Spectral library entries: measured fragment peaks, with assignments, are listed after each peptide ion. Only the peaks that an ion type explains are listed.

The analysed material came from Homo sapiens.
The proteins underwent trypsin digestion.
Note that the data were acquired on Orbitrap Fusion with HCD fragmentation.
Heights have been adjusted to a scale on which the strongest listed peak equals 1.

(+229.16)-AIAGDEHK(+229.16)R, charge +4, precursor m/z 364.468
[
- '102.055' '0.024' imm. E
- '110.071' '0.145' imm. H
- '158.092' '0.017' y1-17
- '175.119' '0.173' y1
- '223.817' '0.030' y3^3
- '230.170' '0.451' whole tag
- '249.098' '0.034' internal EH-18
- '266.692' '0.065' y2^2
- '267.109' '0.029' internal EH
- '273.212' '0.298' a1
- '301.207' '1.000' b1
- '326.708' '0.038' y3-17^2
- '335.221' '0.165' y3^2
- '386.297' '0.204' a2
- '390.738' '0.061' y4-18^2
- '399.743' '0.312' y4^2
- '414.291' '0.712' b2
- '439.157' '0.024' internal GDEH
- '448.743' '0.025' y5-17^2
- '457.257' '0.127' y5^2
- '476.762' '0.030' y6-18^2
- '477.255' '0.065' y6-17^2
- '485.328' '0.069' b3
- '485.767' '0.553' y6^2
- '512.775' '0.030' y7-17^2
- '515.352' '0.063' y2-17
- '521.286' '0.259' y7^2
- '542.351' '0.033' b4
- '657.378' '0.038' b5
]
Estimated confidence: 0.99

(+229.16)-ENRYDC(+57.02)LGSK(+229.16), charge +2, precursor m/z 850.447
[
- '230.170' '0.244' whole tag
- '359.213' '0.032' b1
- '376.275' '0.082' y1
- '463.308' '0.035' y2
- '520.330' '0.085' y3
- '549.240' '0.026' internal NRYD
- '614.323' '0.021' y8^2
- '629.355' '0.058' b3
- '633.414' '0.033' y4
- '662.830' '0.041' y9-17^2
- '671.343' '0.309' y9^2
- '776.420' '0.030' y5-17
- '792.426' '0.021' b4
- '793.445' '0.396' y5
- '841.438' '0.239' parent-18^2
- '841.935' '1.000' parent-17^2
- '890.418' '0.066' b5-17
- '891.439' '0.019' y6-17
- '907.448' '0.477' b5
- '1067.468' '0.022' b6
- '1071.531' '0.084' y7
- '1152.566' '0.028' a7
- '1180.561' '0.025' b7
- '1237.582' '0.027' b8
- '1324.625' '0.051' b9
- '1341.672' '0.029' y9
]
Estimated confidence: 0.99

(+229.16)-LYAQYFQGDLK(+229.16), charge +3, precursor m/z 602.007
[
- '101.071' '0.047' imm. Q
- '120.081' '0.390' imm. F
- '136.076' '0.525' imm. Y
- '230.170' '0.198' whole tag
- '276.135' '0.050' internal FQ
- '315.259' '0.032' a1
- '343.254' '0.076' b1
- '376.275' '0.524' y1
- '386.234' '0.044' y5-18^2
- '489.359' '0.230' y2
- '506.318' '0.093' b2
- '577.355' '0.167' b3
- '604.389' '0.089' y3
- '661.409' '0.417' y4
- '677.419' '0.048' a4
- '705.414' '1.000' b4
- '771.457' '0.036' y5-18
- '772.441' '0.141' y5-17
- '789.468' '0.147' y5
- '840.483' '0.197' a5
- '868.477' '0.788' b5
- '936.534' '0.057' y6
- '987.546' '0.030' a6
- '1015.546' '0.071' b6
]
Estimated confidence: 0.99

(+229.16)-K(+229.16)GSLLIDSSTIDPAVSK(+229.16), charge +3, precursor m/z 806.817
[
- '141.102' '0.022' internal PA-28
- '169.097' '0.058' internal PA
- '230.170' '0.096' whole tag
- '268.166' '0.022' internal PAV
- '284.124' '0.049' internal DPA
- '365.737' '0.093' y5^2
- '376.276' '0.096' y1
- '422.786' '0.086' b4^2
- '463.308' '0.347' y2
- '479.329' '0.227' b5^2
- '535.871' '0.135' b6^2
- '562.377' '0.203' y3
- '587.429' '0.030' b1
- '593.385' '0.483' b7^2
- '627.896' '0.028' b8-18^2
- '633.414' '0.133' y4
- '636.901' '0.190' b8^2
- '671.412' '0.157' b9-18^2
- '680.417' '0.173' b9^2
- '721.936' '0.388' b10-18^2
- '730.467' '1.000' y5
- '730.941' '0.226' b10^2
- '778.478' '0.083' b11-18^2
- '787.486' '0.038' b11^2
- '827.486' '0.031' y6-18
- '835.991' '0.050' b12-18^2
- '844.493' '0.065' y14^2
- '844.570' '0.046' b4
- '844.997' '0.528' b12^2
- '845.496' '0.767' y6
- '929.042' '0.028' b14^2
- '957.653' '0.079' b5
- '958.569' '0.087' y7
- '1059.626' '0.050' y8
- '1070.735' '0.051' b6
- '1146.660' '0.039' y9
- '1185.764' '0.068' b7
- '1233.689' '0.059' y10
- '1272.794' '0.024' b8
- '1348.717' '0.048' y11
- '1359.826' '0.027' b9
- '1442.864' '0.021' b10-18
- '1460.876' '0.036' b10
- '1688.985' '0.076' b12
]
Estimated confidence: 0.99

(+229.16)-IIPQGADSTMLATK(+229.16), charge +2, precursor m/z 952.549
[
- '230.170' '0.586' whole tag
- '315.258' '0.186' a1
- '343.254' '0.832' b1
- '376.275' '0.200' y1
- '428.344' '0.195' a2
- '456.338' '0.869' b2
- '469.204' '0.059' internal PQGAD
- '477.324' '0.179' y2
- '548.362' '0.167' y3
- '661.445' '0.112' y4
- '724.885' '0.104' y12^2
- '893.535' '0.065' y6
- '924.534' '0.091' b7
- '943.542' '0.056' parent-18^2
- '944.048' '0.093' parent-18^2 13C
- '980.568' '0.256' y7
- '1095.592' '0.134' y8
- '1223.653' '0.166' y10
- '1351.696' '0.141' y11
- '1356.732' '0.078' b11
- '1430.742' '0.058' y12-18
- '1448.761' '1.000' y12
- '1561.843' '0.138' y13
]
Estimated confidence: 0.99

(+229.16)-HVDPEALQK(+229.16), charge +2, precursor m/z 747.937
[
- '230.170' '0.344' whole tag
- '339.234' '0.064' a1
- '367.229' '0.270' b1
- '376.276' '0.125' y1
- '438.304' '0.025' a2
- '466.297' '0.160' b2
- '504.334' '0.102' y2
- '581.325' '0.850' b3
- '617.419' '0.079' y3
- '688.457' '0.086' y4
- '738.934' '0.039' parent-18^2
- '739.432' '0.047' parent-17^2
- '779.424' '0.017' a5
- '807.421' '0.048' b5
- '817.497' '0.017' y5
- '878.456' '0.048' b6
- '896.541' '0.018' y6-18
- '897.533' '0.026' y6-17
- '914.552' '1.000' y6
- '991.544' '0.056' b7
- '1029.579' '0.221' y7
- '1119.601' '0.052' b8
- '1128.647' '0.166' y8
]
Estimated confidence: 0.99